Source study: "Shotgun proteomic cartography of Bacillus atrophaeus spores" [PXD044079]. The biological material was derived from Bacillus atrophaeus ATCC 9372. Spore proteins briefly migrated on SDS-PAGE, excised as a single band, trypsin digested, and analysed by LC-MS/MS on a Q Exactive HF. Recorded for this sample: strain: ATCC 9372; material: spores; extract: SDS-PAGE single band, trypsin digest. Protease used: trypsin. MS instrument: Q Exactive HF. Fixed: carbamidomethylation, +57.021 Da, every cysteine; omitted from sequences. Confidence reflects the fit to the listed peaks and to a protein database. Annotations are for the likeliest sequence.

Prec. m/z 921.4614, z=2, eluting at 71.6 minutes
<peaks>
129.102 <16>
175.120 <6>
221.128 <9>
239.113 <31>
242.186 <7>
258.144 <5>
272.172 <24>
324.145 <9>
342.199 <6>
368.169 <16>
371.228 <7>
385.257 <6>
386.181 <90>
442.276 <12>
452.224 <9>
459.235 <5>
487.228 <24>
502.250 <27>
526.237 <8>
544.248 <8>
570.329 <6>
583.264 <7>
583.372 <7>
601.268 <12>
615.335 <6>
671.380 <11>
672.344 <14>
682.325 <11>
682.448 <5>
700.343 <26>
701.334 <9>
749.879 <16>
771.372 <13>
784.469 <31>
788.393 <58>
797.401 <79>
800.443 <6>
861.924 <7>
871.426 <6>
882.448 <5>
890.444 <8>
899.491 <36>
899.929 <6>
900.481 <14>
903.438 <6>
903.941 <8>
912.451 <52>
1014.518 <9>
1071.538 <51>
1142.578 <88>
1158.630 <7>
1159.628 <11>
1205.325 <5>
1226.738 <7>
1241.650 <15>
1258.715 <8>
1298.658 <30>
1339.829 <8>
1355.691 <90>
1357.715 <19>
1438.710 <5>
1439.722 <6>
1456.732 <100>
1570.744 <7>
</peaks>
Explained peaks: 175.120 -> y1 +R, 272.172 -> y2 +P, 385.257 -> y3 +L, 442.276 -> y4 +G, 570.329 -> y5 +Q, 671.380 -> y6 +T, 784.469 -> y7 +I, 899.491 -> y8 +D, 1014.518 -> y9 +D, 1071.538 -> y10 +G, 1142.578 -> y11 +A, 1241.650 -> y12 +V, 1298.658 -> y13 +G, 1355.691 -> y14 +G, 1456.732 -> y15 +T, 797.401 -> y16++ +H, 386.181 -> b3 +TFH, 487.228 -> b4 +T, 544.248 -> b5 +G, 601.268 -> b6 +G, 700.343 -> b7 +V, 771.372 -> b8 +A, 1570.744 -> b16, 1438.710 -> y15-H2O, 1439.722 -> y15-NH3, 788.393 -> y16-H2O++, 861.924 -> y17-H2O++, 368.169 -> b3-H2O, 526.237 -> b5-H2O, 583.264 -> b6-H2O, 682.325 -> b7-H2O, 221.128 -> a2, 459.235 -> a4, 672.344 -> a7, 912.451 -> precursor-H2O++, 239.113 -> int HT
Top hit: TFHTGGVAGDDITQGLPR - firm, 99%
PTMs: none
Elemental formula: C79H124N24O27
Monoisotopic mass: 1840.9068 Da
Matched intensity: 80%
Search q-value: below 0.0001